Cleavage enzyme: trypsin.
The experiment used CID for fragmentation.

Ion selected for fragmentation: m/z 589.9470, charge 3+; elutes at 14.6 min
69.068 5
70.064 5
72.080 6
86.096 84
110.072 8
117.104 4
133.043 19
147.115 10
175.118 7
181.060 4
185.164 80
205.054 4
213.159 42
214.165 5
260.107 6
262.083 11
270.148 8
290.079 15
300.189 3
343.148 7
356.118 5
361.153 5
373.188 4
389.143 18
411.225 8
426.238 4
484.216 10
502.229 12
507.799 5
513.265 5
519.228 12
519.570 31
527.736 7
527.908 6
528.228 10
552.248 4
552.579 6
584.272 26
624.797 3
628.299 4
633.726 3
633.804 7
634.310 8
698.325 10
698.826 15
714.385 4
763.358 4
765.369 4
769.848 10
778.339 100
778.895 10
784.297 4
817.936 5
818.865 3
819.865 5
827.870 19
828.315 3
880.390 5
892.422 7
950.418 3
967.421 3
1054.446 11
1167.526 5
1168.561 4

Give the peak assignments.
778.339 (y14^2+); 86.096 (imm(L/I)); 185.164 (a2); 213.159 (b2); 584.272 (y11^2+); 133.043 (imm(C(cam))); 827.870 (y15^2+); 698.826 (y13^2+ isotope); 290.079 (internal C[+57.0215]E); 519.228 (y14^3+); 502.229 (b4); 262.083 (internal C[+57.0215]E-CO); 1054.446 (y10); 698.325 (y13^2+); 484.216 (y9^2+); 634.310 (y12^2+ isotope); 110.072 (imm(H)); 175.118 (y1); 527.736 (y10^2+); 633.804 (y12^2+); 72.080 (imm(V)); 552.579 (y15^3+ isotope); 260.107 (internal VC[+57.0215]); 513.265 (y5); 70.064 (imm(P)); 880.390 (y8); 1167.526 (y11); 714.385 (b6); 373.188 (b3); 765.369 (y7); 552.248 (y15^3+); 628.299 (y6); 426.238 (y4); 967.421 (y9); 818.865 (y15-H2O^2+); 624.797 (y12-H2O^2+); 300.189 (internal VLS)

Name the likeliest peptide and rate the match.
#1 IVC[+57.0215]EVLSSDHDSGPPR (confidence 0.99)